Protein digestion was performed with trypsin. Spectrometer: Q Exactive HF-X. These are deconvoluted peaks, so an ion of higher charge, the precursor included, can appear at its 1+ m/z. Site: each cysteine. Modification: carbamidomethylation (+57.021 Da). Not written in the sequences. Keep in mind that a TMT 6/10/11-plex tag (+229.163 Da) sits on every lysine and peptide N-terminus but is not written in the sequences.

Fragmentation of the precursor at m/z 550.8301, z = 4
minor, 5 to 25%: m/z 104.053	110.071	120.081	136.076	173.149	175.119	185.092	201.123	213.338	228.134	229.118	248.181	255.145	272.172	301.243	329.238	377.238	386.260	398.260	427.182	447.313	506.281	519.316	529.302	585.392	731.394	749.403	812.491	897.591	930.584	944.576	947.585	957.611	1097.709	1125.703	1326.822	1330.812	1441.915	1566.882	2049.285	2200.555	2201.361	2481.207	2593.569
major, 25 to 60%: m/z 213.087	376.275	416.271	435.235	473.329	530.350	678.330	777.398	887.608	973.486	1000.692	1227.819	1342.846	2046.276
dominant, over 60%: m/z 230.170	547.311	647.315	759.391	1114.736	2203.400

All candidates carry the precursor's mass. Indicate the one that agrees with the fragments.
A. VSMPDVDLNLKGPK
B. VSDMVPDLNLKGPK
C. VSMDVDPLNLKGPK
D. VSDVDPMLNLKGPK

A fits best. Looking at matched b and y ions, we get 14 for A, 11 for B, 11 for C and 10 for D.

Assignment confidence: 0.99
Annotated peaks: 104.053 immonium M; 185.092 internal PD-CO; 201.123 internal DL-CO; 213.087 internal PD; 228.134 internal LN; 229.118 internal DL; 230.170 intact tag; 301.243 a1; 329.238 b1; 376.275 y1; 398.260 b2-H2O; 416.271 b2; 427.182 internal PDVD; 473.329 y2; 519.316 a3; 529.302 b3-H2O; 530.350 y3; 547.311 b3; 585.392 internal NLK; 731.394 a5; 759.391 b5; 887.608 y4; 973.486 b7; 1000.692 y5; 1097.709 y6-NH3; 1114.736 y6; 1227.819 y7; 1342.846 y8; 1441.915 y9